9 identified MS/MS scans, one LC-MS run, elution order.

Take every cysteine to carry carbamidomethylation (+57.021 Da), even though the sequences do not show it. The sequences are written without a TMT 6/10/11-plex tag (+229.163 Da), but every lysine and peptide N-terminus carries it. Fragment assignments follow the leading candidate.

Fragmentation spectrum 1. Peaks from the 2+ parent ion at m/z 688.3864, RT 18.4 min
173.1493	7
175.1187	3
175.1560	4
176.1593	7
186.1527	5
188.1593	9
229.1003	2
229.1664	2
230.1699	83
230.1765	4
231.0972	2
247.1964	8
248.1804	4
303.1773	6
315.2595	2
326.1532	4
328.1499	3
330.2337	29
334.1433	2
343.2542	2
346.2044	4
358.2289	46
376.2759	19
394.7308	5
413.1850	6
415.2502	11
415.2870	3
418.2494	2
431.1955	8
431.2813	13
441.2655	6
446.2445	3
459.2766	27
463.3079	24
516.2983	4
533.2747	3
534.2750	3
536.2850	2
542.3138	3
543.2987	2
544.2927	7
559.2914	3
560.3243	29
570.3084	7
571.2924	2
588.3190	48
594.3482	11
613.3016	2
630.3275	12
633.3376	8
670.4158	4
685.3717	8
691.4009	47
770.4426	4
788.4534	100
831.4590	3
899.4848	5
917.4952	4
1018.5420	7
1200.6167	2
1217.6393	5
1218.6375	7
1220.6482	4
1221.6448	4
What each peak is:
376.28: y1
463.31: y2
594.35: y3
691.40: y4
346.20: y4^2+
788.45: y5
394.73: y5^2+
917.50: y6
1018.54: y7
358.23: b1
459.28: b2
588.32: b3
685.37: b4
770.44: y5-18
899.48: y6-18
441.27: b2-18
570.31: b3-18
571.29: b3-17
330.23: a1
431.28: a2
560.32: a3
229.10: int(PM)
231.10: int(TE)
326.15: int(PPM)
328.15: int(TEP)
413.19: int(PPMS)
230.17: whole tag
Best hit: QTEPPMSK
Confidence: firm
Not ruled out: none
Residues whose order the peaks leave open: none

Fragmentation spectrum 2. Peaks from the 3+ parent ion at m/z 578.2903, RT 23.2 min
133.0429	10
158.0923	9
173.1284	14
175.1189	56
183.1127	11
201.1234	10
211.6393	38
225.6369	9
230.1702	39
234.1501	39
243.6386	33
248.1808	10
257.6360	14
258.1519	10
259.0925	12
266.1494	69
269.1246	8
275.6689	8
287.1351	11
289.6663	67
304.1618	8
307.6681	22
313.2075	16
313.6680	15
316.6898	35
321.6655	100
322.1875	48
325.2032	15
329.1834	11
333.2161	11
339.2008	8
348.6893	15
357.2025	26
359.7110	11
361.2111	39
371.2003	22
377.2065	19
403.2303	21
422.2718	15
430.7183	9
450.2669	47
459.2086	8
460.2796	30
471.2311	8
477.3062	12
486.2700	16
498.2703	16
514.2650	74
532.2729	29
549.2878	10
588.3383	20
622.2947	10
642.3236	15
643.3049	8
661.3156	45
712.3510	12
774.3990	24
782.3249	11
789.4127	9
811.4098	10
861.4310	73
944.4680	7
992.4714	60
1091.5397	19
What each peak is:
175.12: y1
304.16: y2
403.23: y3
532.27: y4
661.32: y5
774.40: y6
861.43: y7
992.47: y8
1091.54: y9
377.21: b1
514.27: b2
257.64: b2^2+
642.32: b3
321.67: b3^2+
371.20: b4^2+
158.09: y1-17
287.14: y2-17
643.30: y5-18
450.27: b2-64
471.23: b6-18^2+
486.27: a2
173.13: int(SI-28)
183.11: int(SI-18)
201.12: int(SI)
259.09: int(EE)
459.21: int(SIEE)
230.17: whole tag
Best hit: M(+15.99)HQVMSIEEVER
Confidence: firm
Not ruled out: none
Residues whose order the peaks leave open: none

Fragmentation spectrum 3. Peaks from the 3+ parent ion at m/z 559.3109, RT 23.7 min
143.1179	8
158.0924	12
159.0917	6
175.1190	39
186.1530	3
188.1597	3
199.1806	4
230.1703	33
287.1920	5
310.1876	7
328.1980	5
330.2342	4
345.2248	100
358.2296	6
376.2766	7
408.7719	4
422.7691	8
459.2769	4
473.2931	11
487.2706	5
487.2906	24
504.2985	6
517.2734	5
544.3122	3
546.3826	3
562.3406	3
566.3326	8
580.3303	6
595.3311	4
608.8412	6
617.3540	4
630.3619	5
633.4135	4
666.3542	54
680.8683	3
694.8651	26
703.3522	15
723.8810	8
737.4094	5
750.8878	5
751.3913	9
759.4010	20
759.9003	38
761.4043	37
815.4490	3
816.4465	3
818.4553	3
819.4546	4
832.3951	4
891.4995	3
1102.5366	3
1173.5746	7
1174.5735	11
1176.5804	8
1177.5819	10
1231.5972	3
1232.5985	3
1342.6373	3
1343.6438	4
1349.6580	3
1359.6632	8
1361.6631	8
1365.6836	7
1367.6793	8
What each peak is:
175.12: y1
345.22: y3
517.27: y5
703.35: y6
832.40: y7
595.33: y8^2+
287.19: b1
358.23: b2
487.27: b3
422.77: b4^2+
487.29: b5^2+
580.33: b6^2+
608.84: b7^2+
666.35: b8^2+
694.87: b9^2+
158.09: y1-17
328.20: y3-17
330.23: a2
459.28: a3
159.09: imm(W)
230.17: whole tag
Best hit: GAEKEWGDGIR
Confidence: firm
Not ruled out: none
Residues whose order the peaks leave open: none

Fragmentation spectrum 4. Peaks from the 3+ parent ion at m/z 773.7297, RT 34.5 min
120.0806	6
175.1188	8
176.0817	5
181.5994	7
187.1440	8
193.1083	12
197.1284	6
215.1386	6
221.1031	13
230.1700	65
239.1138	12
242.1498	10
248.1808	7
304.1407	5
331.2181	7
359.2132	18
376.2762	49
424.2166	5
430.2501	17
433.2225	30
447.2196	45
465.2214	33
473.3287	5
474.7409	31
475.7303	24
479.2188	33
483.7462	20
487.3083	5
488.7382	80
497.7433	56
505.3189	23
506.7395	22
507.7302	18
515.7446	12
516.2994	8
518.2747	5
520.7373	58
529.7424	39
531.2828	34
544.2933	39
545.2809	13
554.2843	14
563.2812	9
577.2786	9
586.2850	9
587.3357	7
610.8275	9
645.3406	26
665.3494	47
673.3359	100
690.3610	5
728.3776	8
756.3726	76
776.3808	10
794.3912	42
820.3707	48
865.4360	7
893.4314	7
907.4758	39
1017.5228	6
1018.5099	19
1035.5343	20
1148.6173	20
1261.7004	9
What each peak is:
376.28: y1
505.32: y2
665.35: y3
794.39: y4
907.48: y5
1035.53: y6
518.27: y6^2+
1148.62: y7
1261.70: y8
359.21: b1
430.25: b2
544.29: b3
673.34: b4
820.37: b5
479.22: b6^2+
529.74: b7^2+
586.29: b8^2+
487.31: y2-18
776.38: y4-18
1017.52: y6-18
1018.51: y6-17
756.37: b5-64
893.43: b6-64
520.74: b7-18^2+
577.28: b8-18^2+
331.22: a1
516.30: a3
645.34: a4
187.14: int(TL-28)
197.13: int(TL-18)
215.14: int(TL)
221.10: int(HT-18)
239.11: int(HT)
242.15: int(LQ)
230.17: whole tag
Best hit: EANEM(+15.99)HTLLQLECEK
Confidence: firm
Not ruled out: none
Residues whose order the peaks leave open: none

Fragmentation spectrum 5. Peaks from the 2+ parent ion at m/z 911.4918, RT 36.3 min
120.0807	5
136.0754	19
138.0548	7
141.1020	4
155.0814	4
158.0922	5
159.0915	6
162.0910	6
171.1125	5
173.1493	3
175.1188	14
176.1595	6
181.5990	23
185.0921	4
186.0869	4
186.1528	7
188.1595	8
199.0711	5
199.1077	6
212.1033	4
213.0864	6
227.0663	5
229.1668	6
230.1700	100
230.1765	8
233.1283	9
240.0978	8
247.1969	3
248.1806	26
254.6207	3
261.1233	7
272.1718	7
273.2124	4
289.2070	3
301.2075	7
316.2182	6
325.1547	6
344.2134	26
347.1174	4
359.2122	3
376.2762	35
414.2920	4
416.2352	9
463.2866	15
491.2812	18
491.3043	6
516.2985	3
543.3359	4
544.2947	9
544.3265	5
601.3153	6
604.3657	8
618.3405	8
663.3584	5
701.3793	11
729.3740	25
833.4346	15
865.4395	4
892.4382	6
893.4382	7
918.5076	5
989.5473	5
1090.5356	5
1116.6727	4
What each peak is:
376.28: y1
491.30: y2
918.51: y6
989.55: y7
344.21: b1
491.28: b2
604.37: b3
833.43: b5
1090.54: b8
701.38: b4-17
316.22: a1
463.29: a2
120.08: imm(F)
230.17: whole tag
Best hit: NFINDAGEIQDK
Confidence: firm
Not ruled out: none
Residues whose order the peaks leave open: N4-D5, G7-E8, I9-Q10

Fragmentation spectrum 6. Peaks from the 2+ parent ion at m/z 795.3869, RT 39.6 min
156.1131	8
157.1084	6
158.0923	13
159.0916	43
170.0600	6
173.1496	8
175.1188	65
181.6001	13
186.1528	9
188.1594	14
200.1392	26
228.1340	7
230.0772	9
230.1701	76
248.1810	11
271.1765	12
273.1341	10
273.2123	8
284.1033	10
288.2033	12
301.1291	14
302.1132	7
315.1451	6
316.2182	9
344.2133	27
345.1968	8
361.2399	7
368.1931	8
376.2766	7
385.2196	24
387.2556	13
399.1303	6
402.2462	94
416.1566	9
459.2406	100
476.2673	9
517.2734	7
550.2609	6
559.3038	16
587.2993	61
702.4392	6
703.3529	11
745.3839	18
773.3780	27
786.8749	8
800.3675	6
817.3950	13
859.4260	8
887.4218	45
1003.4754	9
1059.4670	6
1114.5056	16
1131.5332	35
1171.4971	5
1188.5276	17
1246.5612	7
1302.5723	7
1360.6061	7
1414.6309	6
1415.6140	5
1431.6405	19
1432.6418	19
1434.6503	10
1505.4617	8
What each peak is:
175.12: y1
288.20: y2
402.25: y3
517.27: y4
703.35: y5
817.40: y6
1003.48: y7
1131.53: y8
1246.56: y9
344.21: b1
459.24: b2
587.30: b3
773.38: b4
887.42: b5
1188.53: b7
1302.57: b8
157.11: y1-18
158.09: y1-17
271.18: y2-17
385.22: y3-17
800.37: y6-17
1114.51: y8-17
1171.50: b7-17
316.22: a1
559.30: a3
745.38: a4
859.43: a5
786.87: precursor-17^2+
200.14: int(NI-28)
228.13: int(NI)
230.08: int(DN)
273.13: int(WN-28)
301.13: int(WN)
302.11: int(WD)
315.15: int(QW)
416.16: int(NWD)
159.09: imm(W)
230.17: whole tag
Best hit: NDQWNWDNIR
Confidence: firm
Not ruled out: none
Residues whose order the peaks leave open: none

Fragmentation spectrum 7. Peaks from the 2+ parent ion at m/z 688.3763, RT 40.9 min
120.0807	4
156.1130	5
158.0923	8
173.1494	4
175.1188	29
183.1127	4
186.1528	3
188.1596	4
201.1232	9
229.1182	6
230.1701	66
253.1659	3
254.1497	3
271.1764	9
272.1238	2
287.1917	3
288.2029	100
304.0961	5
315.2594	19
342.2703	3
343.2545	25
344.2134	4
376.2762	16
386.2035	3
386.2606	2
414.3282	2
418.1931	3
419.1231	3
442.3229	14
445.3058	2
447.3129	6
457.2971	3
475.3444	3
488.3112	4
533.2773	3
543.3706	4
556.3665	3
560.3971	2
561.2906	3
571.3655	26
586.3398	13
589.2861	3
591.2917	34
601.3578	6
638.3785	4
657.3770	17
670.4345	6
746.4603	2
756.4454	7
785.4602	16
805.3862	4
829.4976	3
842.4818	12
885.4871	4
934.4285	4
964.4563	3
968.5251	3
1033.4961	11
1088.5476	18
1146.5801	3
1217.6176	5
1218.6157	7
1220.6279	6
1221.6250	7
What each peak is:
175.12: y1
288.20: y2
591.29: y5
805.39: y7
934.43: y8
1033.50: y9
343.25: b1
442.32: b2
571.37: b3
670.43: b4
785.46: b5
842.48: b6
1088.55: b8
158.09: y1-17
271.18: y2-17
386.20: y3-17
315.26: a1
414.33: a2
543.37: a3
201.12: int(VE-28)
229.12: int(VE)
272.12: int(VDG)
304.10: int(DGM)
419.12: int(DGMD)
230.17: whole tag
Best hit: IVEVDGMDLR
Confidence: firm
Not ruled out: none
Residues whose order the peaks leave open: M7-D8

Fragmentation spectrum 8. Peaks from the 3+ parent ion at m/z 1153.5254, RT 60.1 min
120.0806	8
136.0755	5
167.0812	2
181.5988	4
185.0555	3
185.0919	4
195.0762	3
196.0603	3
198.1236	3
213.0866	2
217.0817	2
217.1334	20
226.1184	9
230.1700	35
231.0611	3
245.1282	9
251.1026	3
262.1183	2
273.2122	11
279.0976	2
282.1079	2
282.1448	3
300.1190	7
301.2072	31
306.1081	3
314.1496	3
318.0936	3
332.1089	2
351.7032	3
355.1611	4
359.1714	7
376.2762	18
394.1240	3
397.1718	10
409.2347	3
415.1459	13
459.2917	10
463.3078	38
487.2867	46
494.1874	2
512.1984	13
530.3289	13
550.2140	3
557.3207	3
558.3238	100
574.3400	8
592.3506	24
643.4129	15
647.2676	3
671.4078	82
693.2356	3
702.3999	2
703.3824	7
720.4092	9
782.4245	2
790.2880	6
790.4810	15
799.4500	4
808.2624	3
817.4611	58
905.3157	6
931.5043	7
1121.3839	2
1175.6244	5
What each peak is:
376.28: y1
463.31: y2
592.35: y3
720.41: y4
817.46: y5
409.23: y5^2+
931.50: y6
1175.62: y8
301.21: b1
487.29: b2
558.32: b3
671.41: b4
574.34: y3-18
702.40: y4-18
703.38: y4-17
351.70: y4-18^2+
799.45: y5-18
273.21: a1
459.29: a2
530.33: a3
643.41: a4
167.08: int(PS-18)
185.09: int(PS)
198.12: int(PQ-28)
213.09: int(DP)
217.08: int(DT)
217.13: int(FP-28)
226.12: int(PQ)
231.06: int(DD)
245.13: int(FP)
251.10: int(DY-28)
262.12: int(FN)
279.10: int(DY)
282.11: int(PSD-18)
282.14: int(PPS)
300.12: int(PSD)
318.09: int(SDD)
332.11: int(DDT)
355.16: int(PQE)
359.17: int(PFN)
394.12: int(DDY)
397.17: int(PPSD)
415.15: int(PSDD)
512.20: int(PPSDD)
693.24: int(PSDDYD)
120.08: imm(F)
136.08: imm(Y)
230.17: whole tag
Best hit: AWALFPPSDDYDDTDDDDPFNPQESK
Confidence: good
Not ruled out: none
Residues whose order the peaks leave open: F5-D18, P19-F20

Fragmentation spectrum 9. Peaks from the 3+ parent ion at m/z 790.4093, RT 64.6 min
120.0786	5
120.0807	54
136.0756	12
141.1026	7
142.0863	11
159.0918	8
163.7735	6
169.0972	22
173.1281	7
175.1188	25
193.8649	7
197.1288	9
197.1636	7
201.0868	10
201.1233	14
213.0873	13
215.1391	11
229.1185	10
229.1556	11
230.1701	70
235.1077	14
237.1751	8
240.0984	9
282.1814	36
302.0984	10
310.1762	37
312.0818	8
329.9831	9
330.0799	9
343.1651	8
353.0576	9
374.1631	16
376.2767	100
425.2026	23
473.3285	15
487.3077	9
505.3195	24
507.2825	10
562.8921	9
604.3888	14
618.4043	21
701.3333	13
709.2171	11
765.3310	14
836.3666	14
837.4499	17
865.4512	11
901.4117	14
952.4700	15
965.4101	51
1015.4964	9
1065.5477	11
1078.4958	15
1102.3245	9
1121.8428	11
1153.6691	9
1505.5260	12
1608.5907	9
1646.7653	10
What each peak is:
175.12: y1
837.45: y7
952.47: y8
1065.55: y9
765.33: b5
836.37: b6
965.41: b7
1078.50: b8
701.33: b5-64
901.41: b7-64
120.08: imm(F)
230.17: whole tag
Best hit: GDM(+15.99)SEAELLILDEFTTLAR
Confidence: good
Not ruled out: none
Residues whose order the peaks leave open: G1-E5, E13-A18

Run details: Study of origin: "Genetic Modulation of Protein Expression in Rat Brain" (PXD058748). Source organism: Rattus norvegicus. The sample: material: whole brain. Proteolytic enzyme: trypsin. Tandem mass spectra were obtained on Orbitrap Fusion by means of HCD fragmentation.